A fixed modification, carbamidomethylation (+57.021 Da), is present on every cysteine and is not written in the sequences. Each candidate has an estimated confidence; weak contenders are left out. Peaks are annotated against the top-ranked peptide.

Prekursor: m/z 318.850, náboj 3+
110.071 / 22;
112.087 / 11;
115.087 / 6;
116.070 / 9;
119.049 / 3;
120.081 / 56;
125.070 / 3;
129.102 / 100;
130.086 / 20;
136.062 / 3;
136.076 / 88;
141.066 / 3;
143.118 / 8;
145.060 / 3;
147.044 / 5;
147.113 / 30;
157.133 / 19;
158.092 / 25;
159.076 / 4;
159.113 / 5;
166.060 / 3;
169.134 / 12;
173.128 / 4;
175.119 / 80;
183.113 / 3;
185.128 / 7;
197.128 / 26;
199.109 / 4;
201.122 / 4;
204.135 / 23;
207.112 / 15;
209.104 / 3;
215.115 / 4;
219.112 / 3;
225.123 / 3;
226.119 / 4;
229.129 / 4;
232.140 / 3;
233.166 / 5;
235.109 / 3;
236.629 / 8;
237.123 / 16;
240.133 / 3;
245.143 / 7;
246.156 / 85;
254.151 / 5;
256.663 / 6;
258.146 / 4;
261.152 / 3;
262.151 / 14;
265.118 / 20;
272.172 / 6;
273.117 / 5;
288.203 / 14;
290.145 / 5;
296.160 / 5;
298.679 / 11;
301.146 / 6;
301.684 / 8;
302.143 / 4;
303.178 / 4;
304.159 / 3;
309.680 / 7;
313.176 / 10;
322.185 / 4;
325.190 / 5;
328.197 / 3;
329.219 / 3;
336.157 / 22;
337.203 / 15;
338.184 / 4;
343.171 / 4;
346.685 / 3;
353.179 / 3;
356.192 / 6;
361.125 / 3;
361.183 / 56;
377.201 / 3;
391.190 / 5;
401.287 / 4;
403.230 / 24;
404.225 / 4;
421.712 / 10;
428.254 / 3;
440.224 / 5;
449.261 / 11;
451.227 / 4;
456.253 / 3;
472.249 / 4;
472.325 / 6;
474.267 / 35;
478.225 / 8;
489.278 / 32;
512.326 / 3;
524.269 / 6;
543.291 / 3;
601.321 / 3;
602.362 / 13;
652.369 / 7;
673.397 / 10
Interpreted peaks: 112.087 imm. R-NH3 | 141.066 a2+ | 158.092 y1-NH3+ | 175.119 y1+ | 229.129 y2-NH3+ | 236.629 y4-NH3++ | 245.143 y4++ | 246.156 y2+ | 254.151 a3+ | 296.160 int. E(-h2o)LA | 301.684 y5++ | 313.176 precursor-NH3+++ | 328.197 y6-H2O++ | 337.203 y6++ | 343.171 y3-H2O+ | 346.685 b7-NH3++ | 353.179 b4+ | 361.183 y3+ | 449.261 y8++ | 472.249 y4-NH3+ | 489.278 y4+ | 602.362 y5+ | 673.397 y6+
Best hit: GE(-h2o)LALKDAR
Certainty: 85%
PTMs: dehydration on E2; Theoretical neutral mass: 953.5294 Da; Bonds covered: 7 of 8; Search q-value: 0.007; Measured neutral mass: 953.528 Da

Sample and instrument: Sample source (organism): Homo sapiens. Conditions of this sample: material: integrin adhesion complexes from keratinocytes; time: 72 h culture; extract: DTBP-crosslinked integrin adhesion complex isolation, in-gel trypsin digestion. Digestion of the proteins employed trypsin. Mass spectrometer used: Q Exactive HF.